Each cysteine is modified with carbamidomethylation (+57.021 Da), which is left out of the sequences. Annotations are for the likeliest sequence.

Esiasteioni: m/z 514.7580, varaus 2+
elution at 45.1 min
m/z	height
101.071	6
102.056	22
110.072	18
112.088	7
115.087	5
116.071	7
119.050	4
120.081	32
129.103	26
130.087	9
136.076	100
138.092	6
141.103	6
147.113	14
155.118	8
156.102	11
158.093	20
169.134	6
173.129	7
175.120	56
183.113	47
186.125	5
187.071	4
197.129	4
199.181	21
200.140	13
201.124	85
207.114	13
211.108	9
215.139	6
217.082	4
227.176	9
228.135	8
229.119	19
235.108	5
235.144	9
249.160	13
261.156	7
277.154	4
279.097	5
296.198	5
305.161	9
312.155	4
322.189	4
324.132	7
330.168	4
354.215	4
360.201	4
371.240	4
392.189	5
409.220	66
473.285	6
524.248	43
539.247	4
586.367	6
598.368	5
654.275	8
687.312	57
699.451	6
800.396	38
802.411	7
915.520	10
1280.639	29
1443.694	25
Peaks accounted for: {"175.120": "y1 +R", "322.189": "y2 +F", "409.220": "y3 +S", "524.248": "y4 +D", "687.312": "y5 +Y", "800.396": "y6 +L", "229.119": "b2 +EV", "158.093": "y1-NH3", "305.161": "y2-NH3", "211.108": "b2-H2O", "102.056": "a1", "201.124": "a2", "207.114": "internal SF-CO", "235.108": "internal SF", "249.160": "internal LY-CO", "277.154": "internal LY", "279.097": "internal YD", "112.088": "R-NH3 immonium", "120.081": "F immonium", "136.076": "Y immonium"}
Assignment: EVLYDSFR
Confidence: 0.99
Chemical formula: C47H69N11O15; Theoretical neutral mass: 1027.4975 Da; Precursor error: +3.9 ppm; Share of listed intensity explained: 60%; Source protein: DNA 3'-5' helicase (HMPREF9195_02220, A0AA87TE10); Position in protein: 459-466; Observed mass: 1027.501 Da
Likely interfering peptide: ISELLLGQR (2+, m/z 514.81): b3 330.168, y3 360.201, y4 473.285, y5 586.367, y6 699.451

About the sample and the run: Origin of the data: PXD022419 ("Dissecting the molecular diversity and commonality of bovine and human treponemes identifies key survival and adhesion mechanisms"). Experimental condition: material: cell pellet. Protease used: trypsin. Data were collected on Q Exactive.